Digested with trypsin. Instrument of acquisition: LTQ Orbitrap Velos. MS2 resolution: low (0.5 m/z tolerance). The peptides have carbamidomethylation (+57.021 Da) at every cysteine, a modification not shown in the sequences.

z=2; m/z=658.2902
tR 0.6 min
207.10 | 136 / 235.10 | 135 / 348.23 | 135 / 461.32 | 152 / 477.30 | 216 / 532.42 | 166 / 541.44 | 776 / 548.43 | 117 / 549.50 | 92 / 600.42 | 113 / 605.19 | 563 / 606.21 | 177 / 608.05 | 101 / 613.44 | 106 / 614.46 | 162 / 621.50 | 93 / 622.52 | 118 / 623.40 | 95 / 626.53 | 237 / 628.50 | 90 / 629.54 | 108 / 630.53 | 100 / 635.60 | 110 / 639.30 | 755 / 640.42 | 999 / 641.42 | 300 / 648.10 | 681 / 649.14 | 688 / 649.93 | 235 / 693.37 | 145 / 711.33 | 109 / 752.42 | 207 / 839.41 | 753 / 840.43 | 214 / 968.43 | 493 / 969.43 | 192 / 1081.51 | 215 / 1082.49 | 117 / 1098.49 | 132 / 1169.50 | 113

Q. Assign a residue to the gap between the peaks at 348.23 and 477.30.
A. The spacing of 129.07 matches glutamate (E), whose residue mass is 129.04.

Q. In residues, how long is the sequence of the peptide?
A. Residues: 12.

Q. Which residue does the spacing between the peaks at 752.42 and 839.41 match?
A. Observed difference: 86.99. Matching residue: serine (S). Residue mass: 87.03.

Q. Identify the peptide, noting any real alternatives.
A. SFLESM(ox)GSDQAK - 0.99

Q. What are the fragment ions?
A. 541.44 = y10++, 839.41 = y8, 649.14 = prec-H2O++, 605.19 = y6, 968.43 = y9, 477.30 = b4, 1081.51 = y10, 840.43 = y8 iso1, 752.42 = y7, 969.43 = y9 iso1, 606.21 = y6 iso1, 532.42 = y10-H2O++, 461.32 = y4, 693.37 = b6-H2O, 207.10 = a2, 348.23 = b3, 235.10 = b2, 1098.49 = b10, 548.43 = y5, 1082.49 = y10 iso1, 1169.50 = b11, 711.33 = b6

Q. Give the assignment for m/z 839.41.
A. mz=839.41; ion=y8; description=the last 8 residues (SMGSDQAK), charge 1+